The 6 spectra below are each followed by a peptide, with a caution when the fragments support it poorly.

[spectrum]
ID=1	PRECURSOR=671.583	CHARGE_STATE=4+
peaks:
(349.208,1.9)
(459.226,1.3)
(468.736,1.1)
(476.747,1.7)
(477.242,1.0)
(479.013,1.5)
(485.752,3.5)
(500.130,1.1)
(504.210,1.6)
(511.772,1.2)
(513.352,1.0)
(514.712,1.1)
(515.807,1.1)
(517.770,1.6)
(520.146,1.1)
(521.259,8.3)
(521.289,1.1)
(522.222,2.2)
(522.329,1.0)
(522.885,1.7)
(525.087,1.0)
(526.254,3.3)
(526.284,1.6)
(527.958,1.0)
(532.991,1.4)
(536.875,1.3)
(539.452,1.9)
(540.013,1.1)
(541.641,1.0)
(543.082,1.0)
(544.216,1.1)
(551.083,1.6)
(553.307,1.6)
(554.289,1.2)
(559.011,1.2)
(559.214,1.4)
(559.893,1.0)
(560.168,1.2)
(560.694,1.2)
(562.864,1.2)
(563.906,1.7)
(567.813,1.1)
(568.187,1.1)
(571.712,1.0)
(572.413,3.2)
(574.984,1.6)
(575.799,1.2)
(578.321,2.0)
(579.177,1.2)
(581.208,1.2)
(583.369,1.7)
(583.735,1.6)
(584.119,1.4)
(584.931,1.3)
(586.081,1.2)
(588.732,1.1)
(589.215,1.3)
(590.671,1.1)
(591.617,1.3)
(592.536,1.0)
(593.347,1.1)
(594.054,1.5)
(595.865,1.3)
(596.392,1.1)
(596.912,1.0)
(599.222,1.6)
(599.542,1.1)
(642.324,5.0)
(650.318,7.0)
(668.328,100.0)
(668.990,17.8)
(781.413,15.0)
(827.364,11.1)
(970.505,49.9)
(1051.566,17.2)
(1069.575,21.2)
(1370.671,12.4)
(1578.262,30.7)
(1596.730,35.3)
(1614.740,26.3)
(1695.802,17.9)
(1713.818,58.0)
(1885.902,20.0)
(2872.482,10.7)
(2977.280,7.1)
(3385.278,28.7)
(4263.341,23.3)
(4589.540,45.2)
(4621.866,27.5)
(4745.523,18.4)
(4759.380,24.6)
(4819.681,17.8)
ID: ERENLTNLVEDMKDNTLFGDTTK (prob. 90%)
Fragment ions:
349.21,y3
459.23,int. KDNT
476.75,b8-H2O 2+
477.24,b8-NH3 2+
485.75,b8 2+
521.26,y5
526.28,b9-H2O 2+
642.32,b5
650.32,y6-H2O
668.33,y6
781.41,y7
970.51,b8
1051.57,b9-H2O
1069.58,b9
1370.67,y12
1596.73,y14-H2O
1614.74,y14
1695.80,y15-H2O
1713.82,y15

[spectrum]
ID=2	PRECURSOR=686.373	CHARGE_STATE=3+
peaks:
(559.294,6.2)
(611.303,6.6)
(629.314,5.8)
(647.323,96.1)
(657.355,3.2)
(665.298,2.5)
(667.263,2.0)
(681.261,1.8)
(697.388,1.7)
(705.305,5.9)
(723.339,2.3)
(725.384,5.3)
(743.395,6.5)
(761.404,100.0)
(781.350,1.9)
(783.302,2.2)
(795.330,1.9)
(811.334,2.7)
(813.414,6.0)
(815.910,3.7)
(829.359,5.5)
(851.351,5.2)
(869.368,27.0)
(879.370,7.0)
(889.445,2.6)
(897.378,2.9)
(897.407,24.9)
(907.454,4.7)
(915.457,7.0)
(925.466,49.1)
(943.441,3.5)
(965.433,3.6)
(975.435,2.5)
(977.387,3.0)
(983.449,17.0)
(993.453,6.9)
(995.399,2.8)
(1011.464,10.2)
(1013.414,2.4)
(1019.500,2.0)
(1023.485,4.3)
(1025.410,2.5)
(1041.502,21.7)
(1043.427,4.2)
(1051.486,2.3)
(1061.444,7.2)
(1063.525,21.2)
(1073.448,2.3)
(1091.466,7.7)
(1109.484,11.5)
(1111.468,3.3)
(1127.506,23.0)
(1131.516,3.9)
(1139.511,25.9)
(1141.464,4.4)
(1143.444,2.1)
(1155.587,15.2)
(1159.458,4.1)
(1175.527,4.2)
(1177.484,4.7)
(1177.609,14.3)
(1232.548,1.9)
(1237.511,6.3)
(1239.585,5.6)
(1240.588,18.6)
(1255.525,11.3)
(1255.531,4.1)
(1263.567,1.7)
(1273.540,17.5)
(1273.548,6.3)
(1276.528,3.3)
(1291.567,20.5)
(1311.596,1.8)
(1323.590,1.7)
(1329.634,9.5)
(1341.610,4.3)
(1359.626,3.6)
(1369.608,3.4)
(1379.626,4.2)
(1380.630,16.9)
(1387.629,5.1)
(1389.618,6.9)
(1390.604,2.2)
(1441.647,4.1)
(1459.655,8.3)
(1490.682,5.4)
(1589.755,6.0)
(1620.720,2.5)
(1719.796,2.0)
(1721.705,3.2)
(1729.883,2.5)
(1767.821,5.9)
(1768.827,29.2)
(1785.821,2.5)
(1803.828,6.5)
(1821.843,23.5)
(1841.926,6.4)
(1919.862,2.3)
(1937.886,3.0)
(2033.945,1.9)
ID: LTLVSSTSIVEGGAHDVMLK (prob. 60%); other (prob. 40%)
Fragment ions:
813.41,y7
815.91,y16 2+
1155.59,y11
1729.88,y17

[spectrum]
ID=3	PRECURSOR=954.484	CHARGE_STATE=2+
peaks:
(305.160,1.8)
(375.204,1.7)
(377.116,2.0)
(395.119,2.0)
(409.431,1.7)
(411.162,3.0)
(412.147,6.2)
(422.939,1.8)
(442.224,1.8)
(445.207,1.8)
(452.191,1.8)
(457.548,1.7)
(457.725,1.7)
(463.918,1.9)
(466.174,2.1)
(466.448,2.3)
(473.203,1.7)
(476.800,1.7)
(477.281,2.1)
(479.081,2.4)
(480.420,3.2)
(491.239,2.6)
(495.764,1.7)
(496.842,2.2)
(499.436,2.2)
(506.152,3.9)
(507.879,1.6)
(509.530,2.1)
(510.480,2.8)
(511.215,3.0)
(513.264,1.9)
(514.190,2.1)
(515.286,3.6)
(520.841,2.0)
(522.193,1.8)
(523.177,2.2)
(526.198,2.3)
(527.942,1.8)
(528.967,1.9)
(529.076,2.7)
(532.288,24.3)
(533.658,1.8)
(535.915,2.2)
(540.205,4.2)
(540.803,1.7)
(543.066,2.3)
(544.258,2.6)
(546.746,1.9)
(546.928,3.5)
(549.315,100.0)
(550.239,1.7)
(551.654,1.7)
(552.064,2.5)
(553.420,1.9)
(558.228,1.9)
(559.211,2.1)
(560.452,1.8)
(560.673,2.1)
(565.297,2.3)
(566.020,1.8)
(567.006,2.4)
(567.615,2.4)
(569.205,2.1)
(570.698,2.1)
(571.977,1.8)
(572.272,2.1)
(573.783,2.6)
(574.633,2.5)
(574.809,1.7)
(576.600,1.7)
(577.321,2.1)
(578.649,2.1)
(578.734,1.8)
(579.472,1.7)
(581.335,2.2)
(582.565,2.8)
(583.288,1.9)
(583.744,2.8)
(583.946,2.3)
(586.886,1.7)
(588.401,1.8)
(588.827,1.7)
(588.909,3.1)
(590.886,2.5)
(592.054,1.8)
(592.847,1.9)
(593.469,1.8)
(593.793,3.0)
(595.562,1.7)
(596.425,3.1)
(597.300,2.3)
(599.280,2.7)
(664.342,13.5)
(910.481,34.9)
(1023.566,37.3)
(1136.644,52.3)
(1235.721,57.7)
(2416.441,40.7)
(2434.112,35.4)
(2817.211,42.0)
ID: DEQGQDVLLFVDNIFR (prob. 90%)
Fragment ions:
305.16,y2-NH3
375.20,int. NIF
412.15,b4-H2O
532.29,y4-NH3
540.21,b5-H2O
549.32,y4
664.34,y5
910.48,y7
1023.57,y8
1136.64,y9
1235.72,y10

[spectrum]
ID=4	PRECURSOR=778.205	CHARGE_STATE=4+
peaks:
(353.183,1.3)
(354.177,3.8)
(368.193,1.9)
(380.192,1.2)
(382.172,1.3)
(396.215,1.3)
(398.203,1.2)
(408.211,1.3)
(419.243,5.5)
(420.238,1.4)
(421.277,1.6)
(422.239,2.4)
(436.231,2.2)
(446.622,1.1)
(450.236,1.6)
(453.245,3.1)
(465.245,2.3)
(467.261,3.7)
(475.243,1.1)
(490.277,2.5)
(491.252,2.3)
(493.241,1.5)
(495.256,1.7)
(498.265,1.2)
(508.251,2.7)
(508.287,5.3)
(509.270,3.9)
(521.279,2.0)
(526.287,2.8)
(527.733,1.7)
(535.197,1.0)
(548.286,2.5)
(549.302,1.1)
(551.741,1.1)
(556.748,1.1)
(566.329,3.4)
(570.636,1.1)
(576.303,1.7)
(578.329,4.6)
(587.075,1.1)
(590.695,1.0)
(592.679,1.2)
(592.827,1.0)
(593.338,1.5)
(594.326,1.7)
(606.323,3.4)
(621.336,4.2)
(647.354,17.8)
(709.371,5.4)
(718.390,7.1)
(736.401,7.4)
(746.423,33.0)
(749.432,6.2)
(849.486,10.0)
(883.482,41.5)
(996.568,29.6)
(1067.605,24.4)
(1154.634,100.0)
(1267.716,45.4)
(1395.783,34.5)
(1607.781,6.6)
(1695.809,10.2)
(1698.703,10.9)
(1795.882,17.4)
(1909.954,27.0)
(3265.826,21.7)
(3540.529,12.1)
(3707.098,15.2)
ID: IAPALIGGNAVVLKPATQGAISALHVVEIMR (prob. 90%)
Fragment ions:
398.20,int. PATQ
419.24,y3
465.25,int. HVVE
490.28,y8-NH3 2+
548.29,y4
647.35,y5
746.42,y6
883.48,y7
996.57,y8
1067.61,y9
1154.63,y10
1267.72,y11
1395.78,y13

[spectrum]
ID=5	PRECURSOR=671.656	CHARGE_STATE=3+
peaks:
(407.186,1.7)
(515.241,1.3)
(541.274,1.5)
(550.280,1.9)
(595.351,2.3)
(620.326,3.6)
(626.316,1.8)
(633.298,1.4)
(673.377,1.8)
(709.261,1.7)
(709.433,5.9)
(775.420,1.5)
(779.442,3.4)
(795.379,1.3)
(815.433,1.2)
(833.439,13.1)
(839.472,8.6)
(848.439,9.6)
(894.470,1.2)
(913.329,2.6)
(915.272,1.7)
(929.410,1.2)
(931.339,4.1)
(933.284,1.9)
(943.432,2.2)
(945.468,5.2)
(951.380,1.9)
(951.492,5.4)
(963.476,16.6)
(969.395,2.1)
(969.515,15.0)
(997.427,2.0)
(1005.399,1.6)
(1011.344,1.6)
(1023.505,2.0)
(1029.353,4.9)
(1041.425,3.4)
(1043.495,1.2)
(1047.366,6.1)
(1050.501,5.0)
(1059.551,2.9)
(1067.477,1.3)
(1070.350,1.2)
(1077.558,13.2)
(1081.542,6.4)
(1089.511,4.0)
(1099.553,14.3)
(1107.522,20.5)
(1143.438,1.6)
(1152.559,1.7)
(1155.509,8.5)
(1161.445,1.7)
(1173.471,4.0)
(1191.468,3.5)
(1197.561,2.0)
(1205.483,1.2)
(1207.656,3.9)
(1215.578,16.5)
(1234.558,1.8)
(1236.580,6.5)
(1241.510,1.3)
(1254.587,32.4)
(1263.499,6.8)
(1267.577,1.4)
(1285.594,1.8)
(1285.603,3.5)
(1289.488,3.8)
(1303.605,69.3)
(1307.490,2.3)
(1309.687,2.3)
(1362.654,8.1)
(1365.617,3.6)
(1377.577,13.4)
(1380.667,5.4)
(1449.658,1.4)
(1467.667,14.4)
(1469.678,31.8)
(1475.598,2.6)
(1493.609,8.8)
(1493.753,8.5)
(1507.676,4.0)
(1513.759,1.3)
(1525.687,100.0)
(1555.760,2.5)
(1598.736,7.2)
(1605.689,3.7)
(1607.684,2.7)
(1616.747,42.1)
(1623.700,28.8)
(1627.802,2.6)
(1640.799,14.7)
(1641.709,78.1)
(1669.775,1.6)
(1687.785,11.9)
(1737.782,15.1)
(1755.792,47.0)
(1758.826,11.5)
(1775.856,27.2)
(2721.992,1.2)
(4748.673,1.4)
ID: EDQFIEVEEDEVTFRK (prob. 90%)
Fragment ions:
626.32,y10 2+
779.44,y6
894.47,y7
1023.51,y8
1152.56,y9
1362.65,y11-H2O
1380.67,y11
1493.75,y12

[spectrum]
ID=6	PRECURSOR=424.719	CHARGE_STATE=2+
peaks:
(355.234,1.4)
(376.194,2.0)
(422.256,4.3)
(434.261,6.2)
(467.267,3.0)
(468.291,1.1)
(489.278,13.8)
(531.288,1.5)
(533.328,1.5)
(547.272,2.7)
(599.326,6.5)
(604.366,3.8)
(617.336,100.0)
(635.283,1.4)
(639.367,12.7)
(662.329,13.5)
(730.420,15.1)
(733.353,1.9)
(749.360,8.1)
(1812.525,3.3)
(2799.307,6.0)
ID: VSMENIR (prob. 90%)
Fragment ions:
531.29,y4
662.33,y5
749.36,y6

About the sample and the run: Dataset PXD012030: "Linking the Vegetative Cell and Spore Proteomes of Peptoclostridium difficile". Source species: Clostridioides difficile 630. Sample conditions: strain: 630; method: 15N metabolic labelling; ZIC-HILIC fractionation; nanoLC FT-ICR MS/MS. The digesting enzyme was trypsin.